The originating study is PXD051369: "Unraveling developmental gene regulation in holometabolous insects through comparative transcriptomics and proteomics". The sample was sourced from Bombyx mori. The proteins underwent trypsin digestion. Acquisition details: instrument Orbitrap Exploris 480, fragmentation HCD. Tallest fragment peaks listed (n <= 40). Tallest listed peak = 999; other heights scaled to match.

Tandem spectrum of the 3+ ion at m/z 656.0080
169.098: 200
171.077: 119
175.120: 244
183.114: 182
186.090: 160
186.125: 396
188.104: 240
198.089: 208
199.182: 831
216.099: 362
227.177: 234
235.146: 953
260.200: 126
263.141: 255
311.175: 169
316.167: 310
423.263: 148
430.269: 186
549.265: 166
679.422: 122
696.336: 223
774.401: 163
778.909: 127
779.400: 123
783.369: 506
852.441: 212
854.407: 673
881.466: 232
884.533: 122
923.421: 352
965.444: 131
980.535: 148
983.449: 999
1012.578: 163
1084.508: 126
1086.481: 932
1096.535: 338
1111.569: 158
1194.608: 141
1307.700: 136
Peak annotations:
260.20 y2 +LK
423.26 y3 +Y
679.42 y5 +KQ
1111.57 y9
778.91 y12^2+ +K(cam)IM(ox)
852.44 y13^2+ +F
263.14 b2 +VY
1194.61 y10-64
1307.70 y11-64
235.15 a2
Candidate: VYFK(cam)IM(ox)STEDKQYLK, 40% / other, 60%